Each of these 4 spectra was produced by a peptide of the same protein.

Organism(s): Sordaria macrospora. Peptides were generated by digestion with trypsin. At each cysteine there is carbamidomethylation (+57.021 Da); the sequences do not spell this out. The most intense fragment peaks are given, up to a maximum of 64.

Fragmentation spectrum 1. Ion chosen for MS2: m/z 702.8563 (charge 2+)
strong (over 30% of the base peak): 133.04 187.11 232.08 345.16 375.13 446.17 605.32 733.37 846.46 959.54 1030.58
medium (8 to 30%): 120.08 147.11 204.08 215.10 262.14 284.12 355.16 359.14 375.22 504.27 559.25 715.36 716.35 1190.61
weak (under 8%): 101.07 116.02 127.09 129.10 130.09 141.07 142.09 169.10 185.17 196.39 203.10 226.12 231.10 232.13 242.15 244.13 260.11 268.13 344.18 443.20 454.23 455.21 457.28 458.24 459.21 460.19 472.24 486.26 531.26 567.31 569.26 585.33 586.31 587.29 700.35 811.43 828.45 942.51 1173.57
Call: DVCALLQTEIDK - very high
Peak labels: 147.11 -> y1, 262.14 -> y2, 375.22 -> y3, 504.27 -> y4, 605.32 -> y5, 733.37 -> y6, 846.46 -> y7, 959.54 -> y8, 1030.58 -> y9, 1190.61 -> y10, 215.10 -> b2, 375.13 -> b3, 446.17 -> b4, 559.25 -> b5, 129.10 -> y1-H2O, 130.09 -> y1-NH3, 244.13 -> y2-H2O, 486.26 -> y4-H2O, 715.36 -> y6-H2O, 716.35 -> y6-NH3, 828.45 -> y7-H2O, 942.51 -> y8-NH3, 1173.57 -> y10-NH3, 187.11 -> a2, 531.26 -> a5, 203.10 -> TE-CO internal, 204.08 -> CA-CO internal, 231.10 -> TE internal, 232.08 -> CA internal, 242.15 -> LQ internal, 260.11 -> VC internal, 344.18 -> TEI internal, 345.16 -> CAL internal, 458.24 -> CALL internal, 472.24 -> LQTE internal, 101.07 -> immonium Q, 133.04 -> immonium C(cam)

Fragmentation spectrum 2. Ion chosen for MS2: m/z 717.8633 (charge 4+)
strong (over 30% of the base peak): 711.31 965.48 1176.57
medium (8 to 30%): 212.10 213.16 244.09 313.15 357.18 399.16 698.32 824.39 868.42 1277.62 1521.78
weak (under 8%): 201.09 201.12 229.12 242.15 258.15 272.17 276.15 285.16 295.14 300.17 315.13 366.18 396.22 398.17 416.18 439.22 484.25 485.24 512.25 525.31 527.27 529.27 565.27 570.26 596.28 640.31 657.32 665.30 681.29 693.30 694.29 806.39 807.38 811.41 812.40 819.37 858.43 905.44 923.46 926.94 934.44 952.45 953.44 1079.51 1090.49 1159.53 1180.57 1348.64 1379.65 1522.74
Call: VLPNTPWDIQLDQATPNPGIQMYEK - very high
Peak labels: 276.15 -> y2, 439.22 -> y3, 570.26 -> y4, 698.32 -> y5, 811.41 -> y6, 868.42 -> y7, 965.48 -> y8, 1079.51 -> y9, 1176.57 -> y10, 1277.62 -> y11, 1348.64 -> y12, 213.16 -> b2, 525.31 -> b5, 923.46 -> b8, 258.15 -> y2-H2O, 681.29 -> y5-NH3, 1159.53 -> y10-NH3, 905.44 -> b8-H2O, 201.12 -> DI-CO internal, 212.10 -> PN internal, 229.12 -> DI internal, 242.15 -> IQ internal, 244.09 -> DQ internal, 295.14 -> PNT-H2O internal, 313.15 -> PNT internal, 315.13 -> DQA internal, 357.18 -> DIQ internal, 366.18 -> PNPG internal, 396.22 -> PGIQ internal, 399.16 -> PWD internal, 416.18 -> DQAT internal, 512.25 -> PWDI internal, 527.27 -> PGIQM internal, 596.28 -> PNTPW internal, 640.31 -> PWDIQ internal, 711.31 -> PNTPWD internal

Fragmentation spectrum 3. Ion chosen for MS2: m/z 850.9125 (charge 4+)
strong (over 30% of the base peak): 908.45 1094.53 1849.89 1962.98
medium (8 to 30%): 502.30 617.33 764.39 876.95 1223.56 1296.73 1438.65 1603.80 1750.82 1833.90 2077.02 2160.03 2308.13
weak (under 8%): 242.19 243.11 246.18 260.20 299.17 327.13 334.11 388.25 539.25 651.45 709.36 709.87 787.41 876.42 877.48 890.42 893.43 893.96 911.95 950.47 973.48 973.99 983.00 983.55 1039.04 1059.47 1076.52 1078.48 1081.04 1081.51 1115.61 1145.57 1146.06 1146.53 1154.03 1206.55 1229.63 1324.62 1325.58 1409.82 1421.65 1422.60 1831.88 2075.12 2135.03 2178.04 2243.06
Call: LKKPLAGEYDNSTGEM[Oxidation]VINTEWGSFDNQLK - very high
Peak labels: 260.20 -> y2, 388.25 -> y3, 502.30 -> y4, 617.33 -> y5, 764.39 -> y6, 908.45 -> y8, 1094.53 -> y9, 1223.56 -> y10, 1324.62 -> y11, 1438.65 -> y12, 242.19 -> b2, 651.45 -> b6, 1115.61 -> b10, 709.36 -> b13++, 1603.80 -> b15, 1750.82 -> b16, 1849.89 -> b17, 1962.98 -> b18, 2077.02 -> b19, 2178.04 -> b20, 890.42 -> y8-H2O, 1076.52 -> y9-H2O, 539.25 -> y9-NH3++, 1206.55 -> y10-NH3, 1421.65 -> y12-NH3, 983.55 -> b9-NH3, 1831.88 -> b17-H2O, 973.48 -> b18-NH3++, 2160.03 -> b20-H2O, 1081.04 -> b20-NH3++, 243.11 -> NQ internal, 334.11 -> GEM[Oxidation] internal

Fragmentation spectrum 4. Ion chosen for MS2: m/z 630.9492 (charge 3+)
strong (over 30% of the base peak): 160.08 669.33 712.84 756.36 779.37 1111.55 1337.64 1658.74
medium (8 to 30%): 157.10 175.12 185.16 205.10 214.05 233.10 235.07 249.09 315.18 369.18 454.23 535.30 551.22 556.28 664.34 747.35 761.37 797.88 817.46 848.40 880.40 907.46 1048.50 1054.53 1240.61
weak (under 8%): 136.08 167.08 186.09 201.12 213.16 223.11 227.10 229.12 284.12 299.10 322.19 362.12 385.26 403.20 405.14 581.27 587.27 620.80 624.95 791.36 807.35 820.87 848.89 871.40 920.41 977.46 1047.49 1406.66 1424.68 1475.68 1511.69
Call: MTM[Oxidation]SSPEGFKDENVFR - high
Peak labels: 175.12 -> y1, 322.19 -> y2, 535.30 -> y4, 664.34 -> y5, 779.37 -> y6, 907.46 -> y7, 454.23 -> y7++, 1054.53 -> y8, 1111.55 -> y9, 556.28 -> y9++, 620.80 -> y10++, 1337.64 -> y11, 669.33 -> y11++, 1424.68 -> y12, 712.84 -> y12++, 756.36 -> y13++, 1658.74 -> y14, 880.40 -> y15++, 587.27 -> y15+++, 233.10 -> b2, 1406.66 -> y12-H2O, 747.35 -> y13-H2O++, 820.87 -> y14-H2O++, 848.40 -> y15-CH4SO++, 871.40 -> y15-H2O++, 362.12 -> b3-H2O, 205.10 -> a2, 624.95 -> precursor-H2O+++, 227.10 -> PE internal, 235.07 -> M[Oxidation]S internal, 249.09 -> TM[Oxidation] internal, 284.12 -> PEG internal

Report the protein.
glucokinase (SMACR_01265, A0A8S8ZXR2).

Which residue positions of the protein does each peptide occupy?
MTMSSPEGFKDENVFR (336-351), DVCALLQTEIDK (386-397), LKKPLAGEYDNSTGEMVINTEWGSFDNQLK (449-478), VLPNTPWDIQLDQATPNPGIQMYEK (479-503).

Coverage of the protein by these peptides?
The sequence coverage is 83 of 735 residues, equal to 11%.